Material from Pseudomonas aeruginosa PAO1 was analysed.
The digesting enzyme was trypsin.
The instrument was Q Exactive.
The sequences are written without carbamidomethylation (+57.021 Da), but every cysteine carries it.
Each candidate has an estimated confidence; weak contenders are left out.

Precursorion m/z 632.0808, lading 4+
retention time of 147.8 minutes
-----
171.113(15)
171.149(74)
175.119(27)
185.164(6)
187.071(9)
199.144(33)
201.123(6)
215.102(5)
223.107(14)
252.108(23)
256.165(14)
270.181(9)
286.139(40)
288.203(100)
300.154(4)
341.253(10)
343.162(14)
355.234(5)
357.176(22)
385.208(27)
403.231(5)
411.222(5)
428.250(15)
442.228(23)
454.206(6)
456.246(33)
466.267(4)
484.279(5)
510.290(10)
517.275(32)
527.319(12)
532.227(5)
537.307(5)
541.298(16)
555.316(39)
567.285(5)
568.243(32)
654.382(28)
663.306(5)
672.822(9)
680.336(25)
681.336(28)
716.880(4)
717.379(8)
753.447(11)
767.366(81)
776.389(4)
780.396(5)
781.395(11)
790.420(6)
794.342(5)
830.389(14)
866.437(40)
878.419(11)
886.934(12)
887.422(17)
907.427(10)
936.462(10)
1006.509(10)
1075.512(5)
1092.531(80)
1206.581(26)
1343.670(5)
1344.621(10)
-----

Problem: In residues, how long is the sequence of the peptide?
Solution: The peptide is 23 residues long.

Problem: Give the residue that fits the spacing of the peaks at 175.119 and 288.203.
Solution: Subtraction gives 113.084, which matches the residue mass of leucine or isoleucine (L/I) (113.084).

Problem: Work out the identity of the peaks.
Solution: y1 175.12 | y2 288.20 | y3 403.23 | y4 517.28 | y5 680.34 | y6 767.37 | y7 866.44 | y9 1092.53 | y10 1206.58 | y14 2+ 830.39 | y15 2+ 886.93 | y16 2+ 936.46 | y18 3+ 681.34 | y21 3+ 776.39 | b2 199.14 | b3 256.17 | b5 484.28 | b6 555.32 | b7 654.38 | b8 753.45 | b14 2+ 717.38 | y5-NH3 663.31 | y9-NH3 1075.51 | y15-NH3 2+ 878.42 | b5-H2O 466.27 | b6-H2O 537.31 | a2 171.15 | a6 527.32 | int. GI 171.11 | int. DA 187.07 | int. LS 201.12 | int. HN 252.11 | int. VGI 270.18 | int. GID 286.14 | int. IDA 300.15 | int. NDL 343.16 | int. GIDA 357.18 | int. VGID 385.21 | int. STQH 454.21

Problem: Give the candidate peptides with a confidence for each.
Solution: VVGIDAVVLSTQHNPEVSYNDLR - firm